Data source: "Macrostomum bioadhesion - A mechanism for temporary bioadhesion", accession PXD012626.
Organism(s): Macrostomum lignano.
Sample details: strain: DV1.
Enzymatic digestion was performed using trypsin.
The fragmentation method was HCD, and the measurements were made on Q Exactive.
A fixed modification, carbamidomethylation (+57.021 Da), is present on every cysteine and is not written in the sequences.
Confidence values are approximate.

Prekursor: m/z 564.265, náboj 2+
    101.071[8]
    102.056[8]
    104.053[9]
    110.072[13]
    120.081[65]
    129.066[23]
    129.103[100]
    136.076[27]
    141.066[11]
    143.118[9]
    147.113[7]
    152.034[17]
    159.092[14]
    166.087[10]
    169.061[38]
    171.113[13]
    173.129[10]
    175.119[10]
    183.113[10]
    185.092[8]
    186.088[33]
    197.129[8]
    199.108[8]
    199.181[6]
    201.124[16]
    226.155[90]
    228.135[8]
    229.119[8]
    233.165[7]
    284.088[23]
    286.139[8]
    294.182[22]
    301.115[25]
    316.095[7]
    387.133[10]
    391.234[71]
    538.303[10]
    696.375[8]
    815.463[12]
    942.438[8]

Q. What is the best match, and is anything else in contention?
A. GQDMSAFPKF (0.99)

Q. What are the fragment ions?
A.
- Imm-Q, 101.07
- Imm-M, 104.05
- Imm-F, 120.08
- y1, 166.09
- b2-NH3, 169.06
- b2, 186.09
- int. PK, 226.16
- b3-NH3, 284.09
- y2, 294.18
- b3, 301.12
- y3, 391.23
- y4, 538.30
- y6, 696.38
- y8, 942.44

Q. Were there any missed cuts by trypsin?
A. missed=1; after K9.